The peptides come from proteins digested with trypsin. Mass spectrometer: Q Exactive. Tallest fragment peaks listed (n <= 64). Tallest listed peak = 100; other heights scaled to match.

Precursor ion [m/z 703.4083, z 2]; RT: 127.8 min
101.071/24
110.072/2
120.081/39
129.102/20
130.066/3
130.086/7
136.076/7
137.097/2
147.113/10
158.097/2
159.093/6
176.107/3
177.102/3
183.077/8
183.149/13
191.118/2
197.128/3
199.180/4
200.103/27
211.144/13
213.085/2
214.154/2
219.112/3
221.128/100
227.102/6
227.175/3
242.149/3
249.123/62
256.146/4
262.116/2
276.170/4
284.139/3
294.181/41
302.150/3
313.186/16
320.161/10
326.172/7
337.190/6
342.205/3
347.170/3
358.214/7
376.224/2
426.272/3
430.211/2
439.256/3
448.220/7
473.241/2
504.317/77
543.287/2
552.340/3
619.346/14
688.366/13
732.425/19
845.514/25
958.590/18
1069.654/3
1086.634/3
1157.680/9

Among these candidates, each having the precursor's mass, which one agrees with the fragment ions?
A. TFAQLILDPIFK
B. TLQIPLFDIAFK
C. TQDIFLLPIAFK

The answer is A, TFAQLILDPIFK.

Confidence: very strong
Assigned peaks:
imm. Q 101.071
imm. F 120.081
y1-H2O 129.102
y1-NH3 130.086
y1 147.113
internal-PI-CO 183.149
internal-FA-CO 191.118
internal-LI-CO 199.180
internal-AQ 200.103
internal-PI 211.144
internal-DP 213.085
internal-QL-CO 214.154
internal-FA 219.112
a2 221.128
internal-LI 227.175
internal-QL 242.149
b2 249.123
y2-H2O 276.170
y2 294.181
b3-H2O 302.150
internal-AQL 313.186
b3 320.161
internal-LDP 326.172
internal-ILD 342.205
internal-FAQ 347.170
internal-PIF 358.214
internal-AQLI 426.272
b4-H2O 430.211
internal-ILDP 439.256
b4 448.220
internal-DPIF 473.241
y4 504.317
b5-H2O 543.287
y5 619.346
y6 732.425
y7 845.514
y8 958.590
y10 1157.680